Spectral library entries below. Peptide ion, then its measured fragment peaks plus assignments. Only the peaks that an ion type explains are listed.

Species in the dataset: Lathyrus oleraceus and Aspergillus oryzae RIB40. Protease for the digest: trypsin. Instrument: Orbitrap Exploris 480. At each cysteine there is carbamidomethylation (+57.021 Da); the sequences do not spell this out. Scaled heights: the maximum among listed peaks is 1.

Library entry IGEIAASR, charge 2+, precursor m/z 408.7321
[171.114,0.33] [b(2)]
[175.120,0.14] [y(1)]
[212.103,0.19] [int(AAS-H2O)]
[230.114,0.25] [int(AAS)]
[300.153,0.20] [b(3)]
[404.227,0.45] [y(4)]
[517.308,0.24] [y(5)]
[646.353,0.33] [y(6)]
[703.374,1.00] [y(7)]
Est. probability: 0.99

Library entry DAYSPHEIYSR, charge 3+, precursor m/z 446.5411
[136.076,1.00] [Y immonium]
[159.077,1.00] [a(2)]
[175.119,0.18] [y(1)]
[402.703,0.91] [y(6)++]
[451.229,0.90] [y(7)++]
[538.301,0.35] [y(4)]
[576.284,0.20] [y(9)++]
[667.341,0.47] [y(5)]
[804.397,0.28] [y(6)]
[901.458,0.25] [y(7)]
Est. probability: 0.99

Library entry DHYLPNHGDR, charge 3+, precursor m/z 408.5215
[136.077,1.00] [Y immonium]
[175.121,0.71] [y(1)]
[225.098,0.44] [a(2)]
[242.616,0.62] [y(4)++]
[253.093,0.97] [b(2)]
[347.167,0.47] [y(3)]
[348.167,0.97] [y(6)++]
[402.851,0.48] [precursor-NH3+++]
[416.156,0.66] [b(3)]
[678.294,0.55] [y(6)-NH3]
[695.323,0.81] [y(6)]
Est. probability: 0.99

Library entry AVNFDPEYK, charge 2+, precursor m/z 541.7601
[120.081,0.13] [F immonium]
[129.103,0.10] [y(1)-H2O]
[130.087,0.07] [y(1)-NH3]
[136.076,0.09] [Y immonium]
[143.118,1.00] [a(2)]
[147.113,0.14] [y(1)]
[171.113,0.31] [b(2)]
[227.104,0.09] [int(PE)]
[234.125,0.06] [int(NF-CO)]
[262.120,0.04] [int(NF)]
[285.157,0.07] [b(3)]
[310.175,0.21] [y(2)]
[377.147,0.05] [int(NFD)]
[390.167,0.04] [int(PEY)]
[518.259,0.04] [y(4)-H2O]
[536.273,0.70] [y(4)]
[651.300,0.14] [y(5)]
[798.364,0.16] [y(6)]
[895.389,0.11] [y(7)-NH3]
[912.411,0.48] [y(7)]
Est. probability: 0.99

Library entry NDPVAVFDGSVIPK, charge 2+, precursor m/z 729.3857
[120.081,0.15] [F immonium]
[129.102,0.12] [y(1)-H2O]
[147.113,0.08] [y(1)]
[169.134,0.71] [int(PV-CO)]
[197.128,0.52] [int(PV)]
[202.082,0.19] [a(2)]
[226.155,0.13] [y(2)-H2O]
[230.077,0.32] [b(2)]
[244.165,1.00] [y(2)]
[268.165,0.50] [int(PVA)]
[310.101,0.13] [b(3)-NH3]
[327.130,0.40] [b(3)]
[339.242,0.11] [y(3)-H2O]
[357.254,0.15] [y(3)]
[367.234,0.20] [int(PVAV)]
[398.203,0.08] [a(4)]
[409.172,0.12] [b(4)-NH3]
[426.197,0.14] [b(4)]
[480.210,0.10] [b(5)-NH3]
[497.234,0.28] [b(5)]
[596.310,0.18] [b(6)]
[600.374,0.19] [y(6)]
[614.852,0.41] [y(12)++]
[715.402,0.20] [y(7)]
[862.469,0.83] [y(8)]
[961.536,0.60] [y(9)]
[1032.574,0.97] [y(10)]
[1131.628,0.17] [y(11)]
[1228.698,0.27] [y(12)]
Est. probability: 0.99